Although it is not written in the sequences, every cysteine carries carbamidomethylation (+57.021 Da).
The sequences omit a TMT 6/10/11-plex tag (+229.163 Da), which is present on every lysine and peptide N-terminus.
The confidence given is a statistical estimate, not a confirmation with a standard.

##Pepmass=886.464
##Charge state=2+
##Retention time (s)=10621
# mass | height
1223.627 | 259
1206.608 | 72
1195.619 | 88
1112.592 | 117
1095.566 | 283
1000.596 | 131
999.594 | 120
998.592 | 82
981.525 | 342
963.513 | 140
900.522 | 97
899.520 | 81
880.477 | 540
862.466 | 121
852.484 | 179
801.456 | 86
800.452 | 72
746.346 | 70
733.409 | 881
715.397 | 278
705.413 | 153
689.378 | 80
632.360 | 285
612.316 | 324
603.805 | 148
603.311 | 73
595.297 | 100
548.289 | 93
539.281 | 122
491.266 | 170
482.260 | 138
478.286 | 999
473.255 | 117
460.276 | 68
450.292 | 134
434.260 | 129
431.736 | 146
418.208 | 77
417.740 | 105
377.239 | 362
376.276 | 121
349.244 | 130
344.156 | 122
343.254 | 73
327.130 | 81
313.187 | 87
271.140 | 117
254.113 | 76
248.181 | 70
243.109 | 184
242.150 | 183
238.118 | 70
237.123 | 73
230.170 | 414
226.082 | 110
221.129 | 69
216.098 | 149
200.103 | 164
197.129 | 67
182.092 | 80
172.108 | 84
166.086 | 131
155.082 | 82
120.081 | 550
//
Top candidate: FTPGTFTNQIQAAF, confident
Modifications: only the fixed ones; Elemental formula: C80[13C]4H123N18[15N]O23; Bonds covered: 10 of 13; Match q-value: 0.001; Neutral mass: 1770.913 Da; Cleavage: one end was not made by the enzyme
Peak identities:
m/z 120.081: imm F
m/z 155.082: internal PG
m/z 166.086: y1
m/z 172.108: internal QA-CO
m/z 200.103: internal QA
m/z 216.098: internal TN
m/z 230.170: tag ion
m/z 237.123: y2
m/z 242.150: internal QI
m/z 243.109: internal NQ
m/z 271.140: internal QAA
m/z 313.187: internal IQA
m/z 344.156: internal TNQ
m/z 349.244: a1
m/z 377.239: b1
m/z 418.208: y4-H2O
m/z 450.292: a2
m/z 460.276: b2-H2O
m/z 478.286: b2
m/z 632.360: b4
m/z 705.413: a5
m/z 715.397: b5-H2O
m/z 733.409: b5
m/z 852.484: a6
m/z 862.466: b6-H2O
m/z 880.477: b6
m/z 963.513: b7-H2O
m/z 981.525: b7
m/z 1095.566: b8
m/z 1206.608: b9-NH3
m/z 1223.627: b9

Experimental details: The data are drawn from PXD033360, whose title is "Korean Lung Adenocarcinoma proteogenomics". Organism(s): Homo sapiens. The sample: material: lung tissue; clinical group: never-smoker lung adenocarcinoma without EGFR or ALK alteration; extract: tryptic peptides, high-pH reversed-phase fraction, global proteome; fraction: 16. The proteins were cleaved with trypsin. The peptide ions were fragmented by HCD; the mass spectrometer was Q Exactive.